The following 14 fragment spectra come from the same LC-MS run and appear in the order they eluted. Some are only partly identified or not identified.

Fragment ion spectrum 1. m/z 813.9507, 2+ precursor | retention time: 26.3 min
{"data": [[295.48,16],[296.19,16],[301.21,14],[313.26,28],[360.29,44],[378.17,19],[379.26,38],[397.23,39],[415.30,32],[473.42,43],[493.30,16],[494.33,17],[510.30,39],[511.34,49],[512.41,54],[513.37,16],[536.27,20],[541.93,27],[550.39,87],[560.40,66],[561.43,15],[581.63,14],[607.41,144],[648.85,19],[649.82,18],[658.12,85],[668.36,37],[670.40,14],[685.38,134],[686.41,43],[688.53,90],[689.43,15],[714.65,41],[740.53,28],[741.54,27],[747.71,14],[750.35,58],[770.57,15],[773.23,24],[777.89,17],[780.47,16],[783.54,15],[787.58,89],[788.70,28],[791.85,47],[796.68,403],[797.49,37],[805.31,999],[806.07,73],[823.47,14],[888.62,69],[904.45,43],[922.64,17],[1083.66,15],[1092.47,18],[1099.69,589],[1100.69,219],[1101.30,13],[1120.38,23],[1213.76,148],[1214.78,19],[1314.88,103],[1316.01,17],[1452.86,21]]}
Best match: QAITNPNTVQSIK(cam)R, probability 0.90
Modified residues: carbamidomethylation on K13
Mass error: +1.2 ppm
Explained intensity: 68%
Marked peaks:
mz,ion
313.26,b3
360.29,y2
397.23,b4-NH3
473.42,y3
510.30,b5-H2O
511.34,b5-NH3
550.39,y9++
560.40,y4
561.43,y4 M+1
607.41,b6-H2O
658.12,y11++
688.53,y5
689.43,y5 M+1
714.65,y12++
787.58,y6
788.70,y6 M+1
805.31,p-H2O++
888.62,y7
1099.69,y9
1100.69,y9 M+1
1213.76,y10
1214.78,y10 M+1
1314.88,y11
1316.01,y11 M+1
1452.86,b13

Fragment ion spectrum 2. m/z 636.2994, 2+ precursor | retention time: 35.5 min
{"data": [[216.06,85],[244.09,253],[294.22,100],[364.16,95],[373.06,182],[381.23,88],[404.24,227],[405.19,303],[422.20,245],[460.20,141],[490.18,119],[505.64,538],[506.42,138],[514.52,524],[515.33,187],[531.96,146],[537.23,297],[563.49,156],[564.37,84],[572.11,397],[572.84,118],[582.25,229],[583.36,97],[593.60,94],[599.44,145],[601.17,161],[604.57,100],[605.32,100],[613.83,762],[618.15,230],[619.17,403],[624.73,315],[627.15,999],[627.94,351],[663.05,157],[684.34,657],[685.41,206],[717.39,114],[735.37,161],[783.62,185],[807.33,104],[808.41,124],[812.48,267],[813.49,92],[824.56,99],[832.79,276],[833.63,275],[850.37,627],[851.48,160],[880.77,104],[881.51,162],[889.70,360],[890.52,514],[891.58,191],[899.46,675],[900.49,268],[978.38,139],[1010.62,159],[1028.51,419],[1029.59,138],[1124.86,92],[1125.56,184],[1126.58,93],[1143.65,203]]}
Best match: (cam)-ADESKFDQFK, probability 0.85
Modified residues: carbamidomethylation on the N-terminus
Mass error: +1.0 ppm
Explained intensity: 46%
Marked peaks:
mz,ion
216.06,a2
244.09,b2
294.22,y2
373.06,b3
404.24,y3-H2O
405.19,y3-NH3
422.20,y3
460.20,b4
537.23,y4
627.15,p-H2O++
684.34,y5
685.41,y5 M+1
717.39,b6-H2O
735.37,b6
812.48,y6
813.49,y6 M+1
850.37,b7
851.48,b7 M+1
899.46,y7
900.49,y7 M+1
978.38,b8
1028.51,y8
1029.59,y8 M+1
1125.56,b9 or y9-H2O
1143.65,y9

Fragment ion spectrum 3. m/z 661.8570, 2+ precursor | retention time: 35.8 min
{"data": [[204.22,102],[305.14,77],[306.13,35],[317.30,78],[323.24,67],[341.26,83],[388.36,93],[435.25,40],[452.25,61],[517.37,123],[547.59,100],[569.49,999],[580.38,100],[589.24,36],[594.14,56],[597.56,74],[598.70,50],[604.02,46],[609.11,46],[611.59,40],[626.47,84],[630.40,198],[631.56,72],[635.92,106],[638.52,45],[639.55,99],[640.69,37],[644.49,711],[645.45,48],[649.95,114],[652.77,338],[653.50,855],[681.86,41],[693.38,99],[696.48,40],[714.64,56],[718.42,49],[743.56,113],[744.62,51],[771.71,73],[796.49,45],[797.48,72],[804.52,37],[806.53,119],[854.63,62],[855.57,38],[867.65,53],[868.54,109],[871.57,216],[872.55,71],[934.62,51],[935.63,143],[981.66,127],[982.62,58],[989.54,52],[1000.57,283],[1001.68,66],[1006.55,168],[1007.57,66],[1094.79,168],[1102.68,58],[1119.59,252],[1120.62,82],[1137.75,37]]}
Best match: unknown

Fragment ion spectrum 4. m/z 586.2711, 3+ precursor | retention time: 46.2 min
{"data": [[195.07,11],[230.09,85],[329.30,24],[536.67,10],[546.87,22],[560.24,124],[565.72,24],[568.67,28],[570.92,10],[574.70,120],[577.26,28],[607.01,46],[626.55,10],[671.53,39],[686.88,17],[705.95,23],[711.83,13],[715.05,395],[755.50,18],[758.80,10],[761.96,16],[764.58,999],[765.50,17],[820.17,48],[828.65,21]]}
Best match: TQVSEWERDQYM(cam)K, probability 0.55; alternatively TQVSEWERDQYMK(cam), probability 0.10
Same sequence; the site is what is uncertain.
Marked peaks (best match):
mz,ion
230.09,b2
329.30,b3
607.01,y8++
671.53,y9++
705.95,y10-H2O++
715.05,y10++
764.58,y11++
828.65,y12++

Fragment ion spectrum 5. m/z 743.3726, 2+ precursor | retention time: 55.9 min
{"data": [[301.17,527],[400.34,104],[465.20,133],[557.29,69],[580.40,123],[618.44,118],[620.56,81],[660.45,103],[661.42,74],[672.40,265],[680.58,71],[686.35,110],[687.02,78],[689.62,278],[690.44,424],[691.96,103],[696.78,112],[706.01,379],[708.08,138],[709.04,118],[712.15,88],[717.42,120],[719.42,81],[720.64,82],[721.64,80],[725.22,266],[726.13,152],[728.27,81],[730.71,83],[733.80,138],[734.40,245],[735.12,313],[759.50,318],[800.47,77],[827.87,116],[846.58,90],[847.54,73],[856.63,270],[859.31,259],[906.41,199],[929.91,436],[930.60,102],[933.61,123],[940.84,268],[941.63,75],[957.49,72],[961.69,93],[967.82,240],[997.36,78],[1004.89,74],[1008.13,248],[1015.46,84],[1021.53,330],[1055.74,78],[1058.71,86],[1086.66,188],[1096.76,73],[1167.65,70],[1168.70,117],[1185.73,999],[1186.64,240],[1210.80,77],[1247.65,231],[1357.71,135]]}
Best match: no reliable match

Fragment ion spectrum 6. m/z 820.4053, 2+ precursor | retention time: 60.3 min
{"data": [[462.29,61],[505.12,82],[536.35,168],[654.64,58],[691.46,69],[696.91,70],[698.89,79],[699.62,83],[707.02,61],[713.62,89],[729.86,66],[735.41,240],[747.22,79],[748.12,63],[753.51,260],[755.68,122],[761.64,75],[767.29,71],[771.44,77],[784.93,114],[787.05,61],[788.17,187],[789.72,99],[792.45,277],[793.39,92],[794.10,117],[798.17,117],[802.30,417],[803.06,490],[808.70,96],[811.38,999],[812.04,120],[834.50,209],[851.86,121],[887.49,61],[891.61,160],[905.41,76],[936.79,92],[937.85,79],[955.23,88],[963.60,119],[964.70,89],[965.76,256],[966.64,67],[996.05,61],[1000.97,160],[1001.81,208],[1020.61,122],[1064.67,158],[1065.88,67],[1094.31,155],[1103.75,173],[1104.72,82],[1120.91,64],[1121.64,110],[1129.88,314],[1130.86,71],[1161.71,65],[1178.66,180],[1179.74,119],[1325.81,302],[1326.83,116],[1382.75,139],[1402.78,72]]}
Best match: none found

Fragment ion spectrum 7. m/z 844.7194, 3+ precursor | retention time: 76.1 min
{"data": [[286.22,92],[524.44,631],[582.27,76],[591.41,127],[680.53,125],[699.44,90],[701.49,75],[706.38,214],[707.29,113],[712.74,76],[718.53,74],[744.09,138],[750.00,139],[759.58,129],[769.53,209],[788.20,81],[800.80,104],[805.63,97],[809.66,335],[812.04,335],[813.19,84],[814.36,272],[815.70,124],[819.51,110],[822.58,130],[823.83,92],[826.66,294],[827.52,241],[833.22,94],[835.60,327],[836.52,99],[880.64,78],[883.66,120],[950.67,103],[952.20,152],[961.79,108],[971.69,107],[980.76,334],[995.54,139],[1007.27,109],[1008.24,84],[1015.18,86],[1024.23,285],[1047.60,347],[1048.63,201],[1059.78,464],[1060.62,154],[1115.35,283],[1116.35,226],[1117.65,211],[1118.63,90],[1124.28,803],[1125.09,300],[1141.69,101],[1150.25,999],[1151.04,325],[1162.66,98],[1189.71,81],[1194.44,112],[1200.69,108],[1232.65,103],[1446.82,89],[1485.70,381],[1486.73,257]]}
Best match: VWEASGHLN(deam)NFNDPMIDNKDSK, probability 0.70; alternatively VWEASGHLNNFN(deam)DPMIDNKDSK, probability 0.20; alternatively VWEASGHLNN(deam)FNDPMIDNKDSK, probability 0.05
Same sequence; the site is what is uncertain.
Marked peaks (best match):
mz,ion
286.22,b2
524.44,y9++
591.41,y5
706.38,y6
707.29,y6 M+1
712.74,y12++
750.00,y20+++
769.53,y13++
812.04,y21+++
819.51,y7
880.64,b8
883.66,y15++
950.67,y8
952.20,y16++
971.69,b17++ or y17-H2O++
980.76,y17++
995.54,b9
1015.18,y18-H2O++
1024.23,y18++
1047.60,y9
1048.63,y9 M+1
1059.78,y19++
1124.28,y20++
1150.25,b20++
1162.66,y10
1485.70,b13
1486.73,b13 M+1

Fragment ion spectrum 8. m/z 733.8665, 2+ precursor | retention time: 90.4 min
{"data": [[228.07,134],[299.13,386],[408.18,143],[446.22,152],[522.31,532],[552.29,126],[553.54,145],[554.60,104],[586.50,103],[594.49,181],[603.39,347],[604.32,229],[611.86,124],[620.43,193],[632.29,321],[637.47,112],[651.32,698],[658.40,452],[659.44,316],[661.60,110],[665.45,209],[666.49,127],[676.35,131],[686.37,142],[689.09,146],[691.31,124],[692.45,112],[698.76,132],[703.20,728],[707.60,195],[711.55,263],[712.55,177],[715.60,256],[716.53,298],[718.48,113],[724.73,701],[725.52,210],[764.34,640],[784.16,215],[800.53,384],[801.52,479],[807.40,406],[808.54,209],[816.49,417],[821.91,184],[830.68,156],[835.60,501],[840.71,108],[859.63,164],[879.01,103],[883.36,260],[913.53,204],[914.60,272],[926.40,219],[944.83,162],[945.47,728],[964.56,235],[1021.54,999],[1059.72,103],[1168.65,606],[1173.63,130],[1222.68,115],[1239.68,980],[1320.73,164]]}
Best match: (cam)-AVAFGEALENNFK, probability 0.70
Marked peaks:
mz,ion
228.07,b2
299.13,b3
408.18,y3
446.22,b4
522.31,y4
620.43,y11++
632.29,b6
651.32,y5
724.73,p-H2O++
764.34,y6
816.49,b8
835.60,y7
945.47,b9
964.56,y8
1021.54,y9
1168.65,y10
1173.63,b11
1239.68,y11
1320.73,b12 or y12-H2O

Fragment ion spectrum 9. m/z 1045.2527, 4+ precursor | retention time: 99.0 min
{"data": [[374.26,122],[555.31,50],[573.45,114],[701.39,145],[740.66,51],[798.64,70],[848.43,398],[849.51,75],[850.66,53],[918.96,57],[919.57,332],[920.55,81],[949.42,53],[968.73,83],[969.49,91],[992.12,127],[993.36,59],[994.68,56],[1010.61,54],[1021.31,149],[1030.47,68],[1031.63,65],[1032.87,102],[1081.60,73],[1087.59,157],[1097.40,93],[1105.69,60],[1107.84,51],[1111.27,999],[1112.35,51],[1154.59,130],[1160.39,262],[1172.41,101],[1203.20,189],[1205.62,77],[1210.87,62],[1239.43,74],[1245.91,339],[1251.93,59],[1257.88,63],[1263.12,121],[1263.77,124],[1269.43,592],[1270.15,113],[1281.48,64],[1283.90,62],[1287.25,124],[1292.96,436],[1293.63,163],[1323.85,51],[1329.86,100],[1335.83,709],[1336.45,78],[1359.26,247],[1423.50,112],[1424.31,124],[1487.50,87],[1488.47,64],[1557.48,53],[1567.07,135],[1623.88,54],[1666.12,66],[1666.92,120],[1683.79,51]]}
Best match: YYIN(deam)GKEVSPEELAQLTQQGGNHSAEQSAQAFQQAAQR, probability 0.50; alternatively YYINGKEVSPEELAQ(deam)LTQQGGNHSAEQSAQAFQQAAQR, probability 0.05; alternatively YYINGKEVSPEELAQLTQ(deam)QGGNHSAEQSAQAFQQAAQR, probability 0.05
Same sequence; the site is what is uncertain.
Marked peaks (best match):
mz,ion
374.26,y3
573.45,y5
701.39,y6
848.43,y7
849.51,y7 M+1
919.57,y8
920.55,y8 M+1
992.12,b27+++
1030.47,y9-NH3
1087.59,b30+++
1097.40,b19++
1111.27,b31+++
1172.41,y22++
1205.62,y11
1292.96,y24++ or b36+++
1423.50,b26++
1487.50,b27++
1666.12,b31++

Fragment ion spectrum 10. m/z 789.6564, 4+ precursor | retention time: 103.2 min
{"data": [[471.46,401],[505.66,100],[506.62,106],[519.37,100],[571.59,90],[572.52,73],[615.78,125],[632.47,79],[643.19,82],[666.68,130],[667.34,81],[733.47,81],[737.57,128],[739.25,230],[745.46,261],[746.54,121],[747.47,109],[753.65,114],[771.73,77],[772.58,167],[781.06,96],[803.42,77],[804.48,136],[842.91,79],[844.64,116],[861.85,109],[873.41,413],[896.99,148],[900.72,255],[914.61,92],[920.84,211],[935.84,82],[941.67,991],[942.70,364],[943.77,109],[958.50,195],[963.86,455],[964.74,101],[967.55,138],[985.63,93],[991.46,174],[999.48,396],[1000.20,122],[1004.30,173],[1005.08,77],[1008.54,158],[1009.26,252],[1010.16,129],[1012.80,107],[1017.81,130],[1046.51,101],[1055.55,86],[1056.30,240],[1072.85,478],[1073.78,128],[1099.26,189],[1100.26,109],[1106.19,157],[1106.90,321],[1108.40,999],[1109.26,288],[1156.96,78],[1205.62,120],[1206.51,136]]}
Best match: KQFN(deam)NNPTTIAGFHLDTDQAPVLDELKK, probability 0.35; alternatively KQFNNN(deam)PTTIAGFHLDTDQAPVLDELKK, probability 0.20; alternatively KQFNN(deam)NPTTIAGFHLDTDQAPVLDELKK, probability 0.20; alternatively KQ(deam)FNNNPTTIAGFHLDTDQAPVLDELKK, probability 0.15
Same sequence; the site is what is uncertain.
Marked peaks (best match):
mz,ion
471.46,y8++
519.37,b4
615.78,b11++
632.47,y5
745.46,y6
746.54,y6 M+1
842.91,b15++
844.64,y7
861.85,y15++
900.72,b16++
941.67,y8
942.70,y8 M+1
963.86,y17++
999.48,y18++ or b18-H2O++
1008.54,b18++
1012.80,y9
1046.51,b9
1055.55,y19++
1072.85,b19++
1106.19,y20++
1108.40,b20++

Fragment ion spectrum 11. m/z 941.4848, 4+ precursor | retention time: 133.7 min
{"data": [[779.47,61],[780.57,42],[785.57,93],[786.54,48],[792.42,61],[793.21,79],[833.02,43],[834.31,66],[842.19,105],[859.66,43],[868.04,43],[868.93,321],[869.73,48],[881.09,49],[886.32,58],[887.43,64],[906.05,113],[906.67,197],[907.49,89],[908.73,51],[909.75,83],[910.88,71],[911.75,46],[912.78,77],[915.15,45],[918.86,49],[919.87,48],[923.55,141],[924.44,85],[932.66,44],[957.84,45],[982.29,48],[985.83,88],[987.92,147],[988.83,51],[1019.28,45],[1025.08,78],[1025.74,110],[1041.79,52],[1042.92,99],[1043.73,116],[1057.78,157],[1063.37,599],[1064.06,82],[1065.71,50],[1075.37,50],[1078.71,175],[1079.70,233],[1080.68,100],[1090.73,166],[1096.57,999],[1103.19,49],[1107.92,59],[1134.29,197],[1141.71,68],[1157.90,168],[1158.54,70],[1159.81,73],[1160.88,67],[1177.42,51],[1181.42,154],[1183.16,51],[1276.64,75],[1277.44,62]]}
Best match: ANGVSNFTLDQLKEANKDGYVDVVQLEYNLLHR, probability 0.40; alternatively EYAIVNLDQLN(deam)KFEDGTEVTPALLVESGVVKNEK, probability 0.05
The fragments do not clearly separate these candidates.
Marked peaks (best match):
mz,ion
909.75,y15++ or y23-H2O+++
1057.78,y8

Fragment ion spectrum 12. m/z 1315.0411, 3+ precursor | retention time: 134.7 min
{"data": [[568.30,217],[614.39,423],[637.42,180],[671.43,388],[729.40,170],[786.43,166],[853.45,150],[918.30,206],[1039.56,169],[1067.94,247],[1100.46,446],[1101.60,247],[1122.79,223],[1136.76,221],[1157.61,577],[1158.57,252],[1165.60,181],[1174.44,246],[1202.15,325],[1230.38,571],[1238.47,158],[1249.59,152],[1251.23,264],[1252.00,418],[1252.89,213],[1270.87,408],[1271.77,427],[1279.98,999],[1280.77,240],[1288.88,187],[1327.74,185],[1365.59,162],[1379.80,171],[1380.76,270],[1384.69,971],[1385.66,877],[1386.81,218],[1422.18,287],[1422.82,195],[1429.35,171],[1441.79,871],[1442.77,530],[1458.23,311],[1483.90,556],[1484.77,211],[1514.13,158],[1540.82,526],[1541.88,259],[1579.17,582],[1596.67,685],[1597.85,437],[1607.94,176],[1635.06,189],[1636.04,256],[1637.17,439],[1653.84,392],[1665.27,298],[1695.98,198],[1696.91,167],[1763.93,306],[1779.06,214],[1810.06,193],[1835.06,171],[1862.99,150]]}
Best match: no confident match

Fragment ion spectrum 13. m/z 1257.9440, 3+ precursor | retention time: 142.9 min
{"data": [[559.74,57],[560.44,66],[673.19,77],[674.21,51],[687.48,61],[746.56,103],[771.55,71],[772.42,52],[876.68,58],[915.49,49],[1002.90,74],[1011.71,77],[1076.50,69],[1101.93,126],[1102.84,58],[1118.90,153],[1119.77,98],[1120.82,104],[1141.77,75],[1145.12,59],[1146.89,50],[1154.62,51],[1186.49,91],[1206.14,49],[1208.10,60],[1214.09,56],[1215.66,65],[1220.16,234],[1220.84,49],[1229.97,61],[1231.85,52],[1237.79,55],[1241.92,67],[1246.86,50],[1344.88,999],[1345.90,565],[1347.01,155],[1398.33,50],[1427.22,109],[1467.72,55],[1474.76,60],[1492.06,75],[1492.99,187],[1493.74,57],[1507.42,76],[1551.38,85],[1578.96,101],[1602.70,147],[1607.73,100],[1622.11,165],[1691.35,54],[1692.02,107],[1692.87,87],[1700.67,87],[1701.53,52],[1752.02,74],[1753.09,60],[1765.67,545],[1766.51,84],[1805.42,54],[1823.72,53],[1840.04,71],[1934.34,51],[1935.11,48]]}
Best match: DTGTGDTLC(cam)GEKNDIILESMEFPEPVIHLSVEPK isolated at M+1, probability 0.40; alternatively DTGTGDTLC(cam)GEKN(deam)DIILESMEFPEPVIHLSVEPK, probability 0.05
Either deamidation, or the instrument picked a heavier isotope.
Marked peaks (best match):
mz,ion
746.56,y13++
876.68,y15++
1118.90,y10
1119.77,y10 M+1
1145.12,y20-H2O++
1214.09,b22++
1344.88,y12
1345.90,y12 M+1
1474.76,y13-NH3
1752.02,y15
1753.09,y15 M+1

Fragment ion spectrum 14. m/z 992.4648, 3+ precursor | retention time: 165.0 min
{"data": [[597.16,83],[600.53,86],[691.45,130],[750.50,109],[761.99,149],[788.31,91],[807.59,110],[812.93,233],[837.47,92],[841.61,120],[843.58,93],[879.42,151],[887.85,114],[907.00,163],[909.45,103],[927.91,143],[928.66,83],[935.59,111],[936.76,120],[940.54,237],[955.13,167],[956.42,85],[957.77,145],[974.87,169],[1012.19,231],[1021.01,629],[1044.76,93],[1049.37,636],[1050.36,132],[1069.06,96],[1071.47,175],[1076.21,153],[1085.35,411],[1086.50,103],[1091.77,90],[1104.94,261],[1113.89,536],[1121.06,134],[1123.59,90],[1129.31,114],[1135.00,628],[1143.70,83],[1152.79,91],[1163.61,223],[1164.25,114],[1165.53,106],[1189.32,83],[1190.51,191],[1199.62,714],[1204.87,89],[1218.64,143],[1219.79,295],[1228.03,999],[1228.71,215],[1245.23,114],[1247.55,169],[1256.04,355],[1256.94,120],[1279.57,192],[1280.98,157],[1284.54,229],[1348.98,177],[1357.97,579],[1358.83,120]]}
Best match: GFGFIEVEGE(cam)NDVFVHFSAINQDGYK, probability 0.15; alternatively GFGFIEVEGEND(cam)VFVHFSAINQDGYK, probability 0.10; alternatively (cam)-GFGFIEVEGENDVFVHFSAINQDGYK, probability 0.05
Same sequence; the site is what is uncertain.
Marked peaks (best match):
mz,ion
750.50,b7
837.47,y7
879.42,b8
1049.37,y18++
1113.89,y19++
1218.64,b11-H2O or y21-H2O++
1228.03,y21++
1247.55,b22++
1279.57,y11
1357.97,y23++

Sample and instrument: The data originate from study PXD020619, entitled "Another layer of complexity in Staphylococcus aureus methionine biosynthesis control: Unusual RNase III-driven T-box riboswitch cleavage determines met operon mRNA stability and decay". The sample under study is from Staphylococcus aureus subsp. aureus str. Newman. The protease used was trypsin. The spectra were recorded with CID fragmentation. Fragments were measured at unit resolution, so match them within 0.5 m/z.